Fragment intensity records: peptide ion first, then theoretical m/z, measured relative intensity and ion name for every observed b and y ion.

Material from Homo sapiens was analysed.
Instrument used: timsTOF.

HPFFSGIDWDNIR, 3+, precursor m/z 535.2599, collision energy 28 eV
451.214(89.4) = b8^2+
517.273(100.0) = y4
529.256(52.0) = b4
703.352(76.0) = y5
818.379(24.0) = y6
901.420(14.7) = b8

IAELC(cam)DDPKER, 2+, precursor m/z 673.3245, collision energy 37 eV
314.171(94.6) = b3
432.257(58.1) = y3
529.309(70.9) = y4
644.336(64.5) = y5
759.363(100.0) = y6
919.394(87.1) = y7
1032.478(33.3) = y8
1232.558(62.4) = y10

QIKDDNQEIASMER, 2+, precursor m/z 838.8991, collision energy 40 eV
242.150(95.7) = b2
485.272(100.0) = b4
522.234(28.3) = y4
593.271(53.6) = y5
600.299(55.8) = b5
706.355(20.3) = y6
714.342(55.8) = b6
835.398(66.7) = y7
1077.499(29.0) = y9
1192.526(49.3) = y10

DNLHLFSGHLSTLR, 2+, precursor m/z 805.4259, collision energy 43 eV
476.283(84.4) = y4
480.220(87.8) = b4
589.367(100.0) = y5
593.304(64.5) = b5
870.479(65.6) = y8
1130.632(10.0) = y10

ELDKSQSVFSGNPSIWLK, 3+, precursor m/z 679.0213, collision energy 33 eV
559.360(68.5) = y4
743.445(71.2) = y6
788.378(100.0) = b7
1001.541(32.9) = y9
1148.610(52.1) = y10

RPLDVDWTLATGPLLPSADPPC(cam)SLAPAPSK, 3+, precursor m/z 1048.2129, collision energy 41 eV
492.251(20.4) = b8^2+
562.792(100.0) = y11^2+
570.325(58.3) = y6
634.835(88.9) = b11^2+
683.409(67.6) = y7
711.872(55.6) = b13^2+
747.867(70.4) = y15^2+
768.414(99.1) = b14^2+
804.409(84.3) = y16^2+
1027.524(38.0) = y10
1124.577(33.3) = y11
1167.616(42.6) = b10
1239.604(54.6) = y12

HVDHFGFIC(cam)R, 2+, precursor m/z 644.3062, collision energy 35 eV
237.135(34.5) = b2
335.150(39.6) = y2
352.162(37.7) = b3
448.234(23.2) = y3
489.220(33.2) = b4
595.302(12.3) = y4
636.289(22.7) = b5
652.324(51.8) = y5
693.310(33.6) = b6
799.392(100.0) = y6
936.451(26.8) = y7
953.463(5.0) = b8
1051.478(47.7) = y8
1150.546(25.5) = y9

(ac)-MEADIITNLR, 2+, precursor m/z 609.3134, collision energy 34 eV
303.101(73.8) = b2
374.138(39.7) = b3
402.246(21.5) = y3
489.165(39.3) = b4
503.294(68.2) = y4
602.249(45.3) = b5
616.378(100.0) = y5
729.462(74.8) = y6
844.489(62.2) = y7
915.526(52.3) = y8
1044.568(34.6) = y9

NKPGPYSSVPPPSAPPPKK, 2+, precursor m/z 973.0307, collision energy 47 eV
469.313(89.8) = y4
566.366(100.0) = y5
657.336(13.0) = b6
918.541(66.7) = y9
930.468(78.3) = b9
1015.594(89.8) = y10
1114.662(50.7) = y11

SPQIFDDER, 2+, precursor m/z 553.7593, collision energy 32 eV
304.162(25.4) = y2
313.151(22.8) = b3
419.188(38.6) = y3
426.235(20.4) = b4
534.215(18.6) = y4
681.284(100.0) = y5
688.330(31.4) = b6
794.368(34.7) = y6
922.427(25.1) = y7

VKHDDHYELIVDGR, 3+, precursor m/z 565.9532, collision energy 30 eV
347.167(45.2) = y3
446.236(32.5) = y4
512.728(7.0) = b8^2+
551.288(100.0) = y9^2+
569.270(56.7) = b9^2+
672.404(33.8) = y6
732.342(12.7) = b6
734.844(80.9) = y12^2+
801.446(33.8) = y7